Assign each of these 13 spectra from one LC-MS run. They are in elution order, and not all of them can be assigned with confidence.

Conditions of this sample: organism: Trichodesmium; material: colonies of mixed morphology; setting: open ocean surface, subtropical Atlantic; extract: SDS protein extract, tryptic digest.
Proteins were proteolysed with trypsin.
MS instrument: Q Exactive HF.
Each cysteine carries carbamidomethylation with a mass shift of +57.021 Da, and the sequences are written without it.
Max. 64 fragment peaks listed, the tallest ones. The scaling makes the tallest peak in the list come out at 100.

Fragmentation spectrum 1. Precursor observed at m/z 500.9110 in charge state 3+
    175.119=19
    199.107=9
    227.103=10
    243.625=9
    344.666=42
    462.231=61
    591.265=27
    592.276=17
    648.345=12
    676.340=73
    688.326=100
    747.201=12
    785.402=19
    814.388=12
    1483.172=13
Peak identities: 175.12 (y(1) +R), 462.23 (y(4) +TGE), 688.33 (y(6) +PE), 344.67 (y(6)²⁺), 676.34 (b(5)), 648.35 (a(5)), 199.11 (int PE-CO), 227.10 (int PE)
Sequence: RLEYNHPETGER [0.90]
Elemental formula: C63H97N21O22
Intensity explained: 75%
Bonds covered: 4 of 11

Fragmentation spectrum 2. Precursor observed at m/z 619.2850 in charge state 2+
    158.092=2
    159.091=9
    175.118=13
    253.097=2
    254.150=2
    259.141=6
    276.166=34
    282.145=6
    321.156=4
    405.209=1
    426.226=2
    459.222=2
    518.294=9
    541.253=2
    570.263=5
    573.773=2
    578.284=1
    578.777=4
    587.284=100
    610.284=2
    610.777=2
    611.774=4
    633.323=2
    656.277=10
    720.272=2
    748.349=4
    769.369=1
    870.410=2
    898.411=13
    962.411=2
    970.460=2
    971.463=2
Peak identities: 175.12 (y(1) +R), 276.17 (y(2) +T), 405.21 (y(3) +E), 518.29 (y(4) +L), 633.32 (y(5) +D), 748.35 (y(6) +D), 720.27 (b(5)), 962.41 (b(7) +LE), 158.09 (y(1)-NH3), 259.14 (y(2)-NH3), 426.23 (b(3)-CH4SO), 541.25 (b(4)-CH4SO), 656.28 (b(5)-CH4SO), 898.41 (b(7)-CH4SO), 587.28 (parent-CH4SO²⁺), 610.28 (parent-H2O²⁺), 610.78 (parent-NH3²⁺), 159.09 (imm W)
Sequence: WM[+15.9949]RDDLETR [0.98]
Elemental formula: C51H80N16O18S
Intensity explained: 85%
Bonds covered: 6 of 8

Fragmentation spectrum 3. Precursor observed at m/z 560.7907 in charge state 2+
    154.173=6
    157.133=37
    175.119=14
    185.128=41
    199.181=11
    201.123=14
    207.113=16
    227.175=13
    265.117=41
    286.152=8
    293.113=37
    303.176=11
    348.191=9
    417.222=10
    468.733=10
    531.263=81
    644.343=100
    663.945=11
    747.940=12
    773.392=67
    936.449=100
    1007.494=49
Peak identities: 175.12 (y(1) +R), 303.18 (y(2) +Q), 417.22 (y(3) +N), 531.26 (y(4) +N), 644.34 (y(5) +I), 773.39 (y(6) +E), 936.45 (y(7) +Y), 468.73 (y(7)²⁺), 1007.49 (y(8) +A), 185.13 (b(2) +LA), 348.19 (b(3) +Y), 286.15 (y(2)-NH3), 157.13 (a(2)), 265.12 (int YE-CO), 293.11 (int YE)
Sequence: LAYEINNQR [0.99]
Elemental formula: C48H77N15O16
Intensity explained: 88%
Bonds covered: 8 of 8

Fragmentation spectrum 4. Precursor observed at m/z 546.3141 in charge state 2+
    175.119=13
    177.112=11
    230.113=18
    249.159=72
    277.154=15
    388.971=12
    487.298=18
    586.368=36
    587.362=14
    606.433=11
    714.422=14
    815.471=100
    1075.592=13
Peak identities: 175.12 (y(1) +R), 487.30 (y(4) +LQA), 586.37 (y(5) +V), 714.42 (y(6) +Q), 815.47 (y(7) +T), 277.15 (b(2) +YI), 249.16 (a(2)), 230.11 (int TQ)
Sequence: YITQVLQAR [0.99]
Elemental formula: C49H82N14O14
Intensity explained: 82%
Bonds covered: 5 of 8

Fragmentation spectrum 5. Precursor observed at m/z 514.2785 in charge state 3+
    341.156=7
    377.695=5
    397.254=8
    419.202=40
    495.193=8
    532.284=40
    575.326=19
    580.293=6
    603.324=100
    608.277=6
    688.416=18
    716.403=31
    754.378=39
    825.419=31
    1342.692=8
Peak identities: 397.25 (y(3) +HLK), 754.38 (y(7)), 377.70 (y(7)²⁺), 825.42 (y(8) +A), 419.20 (b(3) +RFD), 532.28 (b(4) +I), 603.32 (b(5) +A), 716.40 (b(6) +L), 575.33 (a(5)), 688.42 (a(6))
Sequence: RFDIALAGGQDHLK [0.90]
Elemental formula: C68H109N21O20
Intensity explained: 91%
Bonds covered: 6 of 13

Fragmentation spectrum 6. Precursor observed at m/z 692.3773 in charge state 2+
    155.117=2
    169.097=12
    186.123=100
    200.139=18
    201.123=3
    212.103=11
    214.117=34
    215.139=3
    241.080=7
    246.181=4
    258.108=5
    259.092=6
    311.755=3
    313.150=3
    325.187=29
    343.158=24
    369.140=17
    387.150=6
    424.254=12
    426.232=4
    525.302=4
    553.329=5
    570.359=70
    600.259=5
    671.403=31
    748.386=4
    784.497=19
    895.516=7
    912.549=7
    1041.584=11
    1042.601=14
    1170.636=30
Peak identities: 246.18 (y(2) +VK), 570.36 (y(5) +PNL), 671.40 (y(6) +T), 784.50 (y(7) +I), 912.55 (y(8) +Q), 1041.58 (y(9) +E), 1170.64 (y(10) +E), 214.12 (b(2) +NV), 343.16 (b(3) +E), 600.26 (b(5) +EQ), 553.33 (y(5)-NH3), 895.52 (y(8)-NH3), 186.12 (a(2)), 212.10 (int PN), 215.14 (int IT), 241.08 (int EE-H2O), 258.11 (int EQ), 259.09 (int EE), 313.15 (int TPN), 325.19 (int PNL), 369.14 (int EEQ-H2O), 387.15 (int EEQ), 424.25 (int PNLV), 426.23 (int ITPN)
Sequence: NVEEQITPNLVK [0.99]
Elemental formula: C60H102N16O21
Intensity explained: 88%
Bonds covered: 7 of 11

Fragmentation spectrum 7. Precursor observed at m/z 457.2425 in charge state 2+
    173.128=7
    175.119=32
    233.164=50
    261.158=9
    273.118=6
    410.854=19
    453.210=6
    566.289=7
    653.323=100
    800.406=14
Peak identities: 566.29 (y(4)), 653.32 (y(5) +S), 800.41 (y(6) +F), 261.16 (b(2) +LF), 233.16 (a(2))
Sequence: LFSYQQK [0.75]

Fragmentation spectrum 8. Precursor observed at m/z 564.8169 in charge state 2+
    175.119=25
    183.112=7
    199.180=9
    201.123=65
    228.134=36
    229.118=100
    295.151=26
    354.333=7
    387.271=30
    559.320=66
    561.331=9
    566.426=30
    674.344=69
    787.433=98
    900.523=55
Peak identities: 175.12 (y(1) +R), 387.27 (y(3) +IV), 559.32 (y(5) +GD), 674.34 (y(6) +D), 787.43 (y(7) +L), 900.52 (y(8) +I), 229.12 (b(2) +VE), 201.12 (a(2))
Sequence: VEILDGDIVR [0.99]
Elemental formula: C49H85N13O17
Intensity explained: 80%
Bonds covered: 6 of 9

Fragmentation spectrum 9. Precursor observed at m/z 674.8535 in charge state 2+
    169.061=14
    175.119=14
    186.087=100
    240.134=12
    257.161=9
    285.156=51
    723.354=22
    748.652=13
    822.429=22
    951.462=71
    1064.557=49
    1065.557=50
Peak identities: 175.12 (y(1) +R), 723.35 (y(5)), 822.43 (y(6) +V), 951.46 (y(7) +E), 1064.56 (y(8) +L), 186.09 (b(2) +AN), 285.16 (b(3) +V), 169.06 (b(2)-NH3), 257.16 (a(3)), 1065.56 (y(8) iso1)
Sequence: ANVLEVSQFWR [0.99]
Elemental formula: C62H93N17O17
Intensity explained: 94%
Bonds covered: 6 of 10

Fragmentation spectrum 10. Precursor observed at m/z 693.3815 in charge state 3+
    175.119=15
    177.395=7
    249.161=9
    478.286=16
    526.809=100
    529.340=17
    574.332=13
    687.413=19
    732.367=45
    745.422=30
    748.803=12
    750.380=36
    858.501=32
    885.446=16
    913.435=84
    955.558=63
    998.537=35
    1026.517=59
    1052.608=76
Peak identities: 175.12 (y(1) +R), 529.34 (y(4) +LQI), 745.42 (y(6) +TD), 858.50 (y(7) +L), 955.56 (y(8) +P), 478.29 (y(8)²⁺), 1052.61 (y(9) +P), 526.81 (y(9)²⁺), 750.38 (b(6)), 913.44 (b(7) +Y), 1026.52 (b(8) +L), 732.37 (b(6)-H2O), 885.45 (a(7))
Sequence: RYETLSYLPPLTDLQIR [0.99]
Elemental formula: C95H152N24O28
Intensity explained: 86%
Bonds covered: 8 of 16

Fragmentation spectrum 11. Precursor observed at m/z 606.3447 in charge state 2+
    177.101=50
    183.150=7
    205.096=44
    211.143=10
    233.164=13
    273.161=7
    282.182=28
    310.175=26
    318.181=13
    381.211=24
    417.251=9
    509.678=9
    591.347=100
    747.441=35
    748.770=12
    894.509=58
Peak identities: 310.18 (y(2) +YK), 381.21 (y(3) +A), 591.35 (y(5) +PL), 747.44 (y(7) +GV), 894.51 (y(8) +F), 205.10 (b(2) +GF), 318.18 (b(3) +I), 177.10 (a(2)), 183.15 (int PL-CO), 211.14 (int PL), 282.18 (int PLA), 417.25 (int IFGV)
Sequence: GFIFGVPLAYK [0.99]
Elemental formula: C62H90N12O13
Intensity explained: 91%
Bonds covered: 6 of 10

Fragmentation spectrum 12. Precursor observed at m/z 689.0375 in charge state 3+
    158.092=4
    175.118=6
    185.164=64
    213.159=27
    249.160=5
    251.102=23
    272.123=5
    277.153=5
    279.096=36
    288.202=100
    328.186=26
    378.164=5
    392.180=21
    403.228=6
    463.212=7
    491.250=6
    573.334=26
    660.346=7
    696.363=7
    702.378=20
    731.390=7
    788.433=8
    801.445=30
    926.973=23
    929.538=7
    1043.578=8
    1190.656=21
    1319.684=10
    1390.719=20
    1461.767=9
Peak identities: 175.12 (y(1) +R), 288.20 (y(2) +L), 403.23 (y(3) +D), 573.33 (y(5) +GI), 702.38 (y(6) +E), 801.45 (y(7) +V), 929.54 (y(8) +K), 1043.58 (y(9) +N), 1190.66 (y(10) +F), 1319.68 (y(11) +E), 660.35 (y(11)²⁺), 1390.72 (y(12) +A), 1461.77 (y(13) +A), 731.39 (y(13)²⁺), 926.97 (y(16)²⁺ +DYL), 213.16 (b(2) +IV), 328.19 (b(3) +D), 491.25 (b(4) +Y), 158.09 (y(1)-NH3), 185.16 (a(2)), 249.16 (int YL-CO), 251.10 (int DY-CO), 272.12 (int AAE), 277.15 (int YL), 279.10 (int DY), 378.16 (int VDY), 392.18 (int DYL)
Sequence: IVDYLAAEFNKVEGIDLR [0.99]
Elemental formula: C94H149N23O29
Intensity explained: 96%
Bonds covered: 15 of 17

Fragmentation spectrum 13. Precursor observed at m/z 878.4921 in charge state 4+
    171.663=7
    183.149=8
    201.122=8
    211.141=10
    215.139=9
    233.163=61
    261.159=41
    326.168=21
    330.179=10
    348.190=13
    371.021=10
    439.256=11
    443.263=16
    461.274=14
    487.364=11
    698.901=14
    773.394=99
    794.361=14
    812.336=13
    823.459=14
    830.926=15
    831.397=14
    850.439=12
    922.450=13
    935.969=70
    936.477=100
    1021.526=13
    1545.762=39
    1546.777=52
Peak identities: 794.36 (y(6)), 922.45 (y(7) +K), 1021.53 (y(8) +V), 1545.76 (y(13)), 773.39 (y(13)²⁺), 935.97 (y(16)²⁺ +PLD), 261.16 (b(2) +FI), 348.19 (b(3) +S), 461.27 (b(4) +L), 330.18 (b(3)-H2O), 443.26 (b(4)-H2O), 698.90 (b(13)-H2O²⁺), 233.16 (a(2)), 183.15 (int LP-CO), 201.12 (int IS), 211.14 (int LP), 215.14 (int TL), 326.17 (int PLD), 439.26 (int LPLD), 936.48 (y(16)²⁺ iso1), 1546.78 (y(13) iso1)
Sequence: FISLISSKPVIQTLLPLDPQGLEVKDDEIFR [0.90]
Elemental formula: C162H264N38O48
Intensity explained: 87%
Bonds covered: 8 of 30